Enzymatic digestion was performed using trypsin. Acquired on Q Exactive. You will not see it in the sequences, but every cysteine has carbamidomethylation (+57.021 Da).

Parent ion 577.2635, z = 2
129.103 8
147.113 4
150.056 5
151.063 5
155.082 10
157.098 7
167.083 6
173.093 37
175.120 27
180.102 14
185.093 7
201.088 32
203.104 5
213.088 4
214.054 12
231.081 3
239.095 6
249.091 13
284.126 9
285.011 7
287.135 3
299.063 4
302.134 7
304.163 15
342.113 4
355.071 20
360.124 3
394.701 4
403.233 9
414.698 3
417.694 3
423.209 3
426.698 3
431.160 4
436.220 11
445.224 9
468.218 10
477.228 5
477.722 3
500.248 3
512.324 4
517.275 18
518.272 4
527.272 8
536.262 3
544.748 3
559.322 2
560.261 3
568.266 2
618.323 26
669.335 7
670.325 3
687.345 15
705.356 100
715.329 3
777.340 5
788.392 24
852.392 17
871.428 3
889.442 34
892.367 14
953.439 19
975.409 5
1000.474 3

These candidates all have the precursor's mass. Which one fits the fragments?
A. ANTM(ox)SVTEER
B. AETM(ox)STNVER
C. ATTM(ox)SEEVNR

Select B (AETM(ox)STNVER). How many b and y ions does each candidate match? 3 for A, 12 for B and 3 for C.

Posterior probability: 99%
Fragment annotation:
mz,ion
173.093,a2
175.120,y1
201.088,b2
231.081,int(TM(ox)-H2O)
249.091,int(TM(ox))
284.126,b3-H2O
287.135,y2-NH3
302.134,b3
304.163,y2
394.701,y7-CH4SO 2+
403.233,y3
417.694,y7-H2O 2+
426.698,y7 2+
431.160,b4-H2O
445.224,y8-CH4SO 2+
468.218,y8-H2O 2+
477.228,y8 2+
500.248,y4-NH3
517.275,y4
618.323,y5
687.345,y6-H2O
705.356,y6
788.392,y7-CH4SO
852.392,y7
889.442,y8-CH4SO
953.439,y8